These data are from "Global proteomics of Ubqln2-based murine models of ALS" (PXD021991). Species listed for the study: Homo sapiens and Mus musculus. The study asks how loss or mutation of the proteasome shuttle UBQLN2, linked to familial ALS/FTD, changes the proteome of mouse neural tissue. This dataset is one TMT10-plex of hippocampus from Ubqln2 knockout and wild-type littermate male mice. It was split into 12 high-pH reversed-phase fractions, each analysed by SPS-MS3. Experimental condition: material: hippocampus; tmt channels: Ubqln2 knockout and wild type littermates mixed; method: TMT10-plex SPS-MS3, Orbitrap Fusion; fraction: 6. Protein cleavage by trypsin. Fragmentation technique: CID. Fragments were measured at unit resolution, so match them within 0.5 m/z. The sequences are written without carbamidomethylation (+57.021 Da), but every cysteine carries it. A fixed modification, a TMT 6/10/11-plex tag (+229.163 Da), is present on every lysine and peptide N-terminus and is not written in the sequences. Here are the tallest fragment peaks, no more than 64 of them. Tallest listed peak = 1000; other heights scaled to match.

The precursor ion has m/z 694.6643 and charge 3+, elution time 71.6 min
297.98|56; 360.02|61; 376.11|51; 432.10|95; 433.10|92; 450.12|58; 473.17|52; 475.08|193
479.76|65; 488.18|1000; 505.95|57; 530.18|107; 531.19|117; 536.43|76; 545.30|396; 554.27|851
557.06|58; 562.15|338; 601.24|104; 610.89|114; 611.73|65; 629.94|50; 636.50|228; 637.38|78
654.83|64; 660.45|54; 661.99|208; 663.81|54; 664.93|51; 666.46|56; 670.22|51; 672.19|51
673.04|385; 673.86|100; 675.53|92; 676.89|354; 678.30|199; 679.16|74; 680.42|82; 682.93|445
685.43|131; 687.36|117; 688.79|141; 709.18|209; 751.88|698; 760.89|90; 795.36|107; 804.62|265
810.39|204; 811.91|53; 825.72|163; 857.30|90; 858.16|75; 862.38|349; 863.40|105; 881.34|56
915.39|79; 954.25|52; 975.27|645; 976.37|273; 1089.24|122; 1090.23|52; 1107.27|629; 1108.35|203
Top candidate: GCTEGQLPEATFSDGQR [almost certain]
PTMs: only the fixed ones
Theoretical neutral mass: 2080.9687 Da
Mass error: +1.2 ppm
Share of listed intensity explained: 61%
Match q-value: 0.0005
Neutral mass: 2080.971 Da
Order taken from the database: G1-Q6, G15-Q16
Marked peaks: 488.18 is b7++, 554.27 is y10++, 751.88 is b12-H2O++, 975.27 is b7, 1107.27 is y10, 862.38 is b6 or b14++, 562.15 is y5, 976.37 is b7 13C, 804.62 is b13++, 709.18 is y6, 810.39 is y7, 1108.35 is y10 13C, 678.30 is b11-H2O++, 475.08 is y4, 688.79 is p-H2O+++, 687.36 is b11++, 610.89 is y11++, 530.18 is b3-H2O, 795.36 is b13-H2O++, 601.24 is b9++, 432.10 is y8-H2O++ or b6++, 760.89 is b12++, 360.02 is y3, 505.95 is y9++, 954.25 is b16++